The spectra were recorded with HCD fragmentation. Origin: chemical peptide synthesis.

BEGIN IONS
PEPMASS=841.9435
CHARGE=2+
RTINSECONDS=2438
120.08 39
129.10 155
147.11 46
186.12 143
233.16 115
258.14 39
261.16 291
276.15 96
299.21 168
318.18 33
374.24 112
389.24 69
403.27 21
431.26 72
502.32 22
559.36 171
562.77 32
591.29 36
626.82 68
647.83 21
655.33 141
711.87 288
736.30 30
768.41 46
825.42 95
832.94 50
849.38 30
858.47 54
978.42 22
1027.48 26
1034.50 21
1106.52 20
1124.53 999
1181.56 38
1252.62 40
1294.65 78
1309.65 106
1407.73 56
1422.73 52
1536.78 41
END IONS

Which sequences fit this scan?
FLLGKPSDYC(+57.02)IIEK
Reliability: 99%
Could also be: n/a

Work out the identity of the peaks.
1124.53: y9, 261.16: b2, 711.87: y12++, 559.36: b5, 299.21: internal LGK, 129.10: y1-H2O, 186.12: internal GK, 655.33: y11++, 233.16: a2, 374.24: b3, 1309.65: y11, 276.15: y2, 825.42: y6, 1294.65: b11, 431.26: b4, 389.24: y3, 626.82: y10++, 1407.73: b12, 858.47: b8, 1422.73: y12, 832.94: p-H2O++, 147.11: y1, 768.41: y13++, 1536.78: b13, 1252.62: y10, 258.14: y2-H2O, 120.08: immonium F, 1181.56: b10, 591.29: b10++, 562.77: y9++, 736.30: internal PSDYC(+57.02)I, 1027.48: y8, 502.32: y4, 403.27: a4, 647.83: b11++, 1106.52: y9-H2O

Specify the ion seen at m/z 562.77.
mz=562.77; ion=y9++; description=the last 9 residues (PSDYCIIEK), charge 2+

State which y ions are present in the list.
y1, y2, y3, y4, y6, y8, y9, y10, y11, y12 and y13.

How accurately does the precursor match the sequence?
Compared with the calculated m/z (841.9447), the error amounts to -1.5 ppm.

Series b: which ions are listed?
b2, b3, b4, b5, b8, b10, b11, b12 and b13.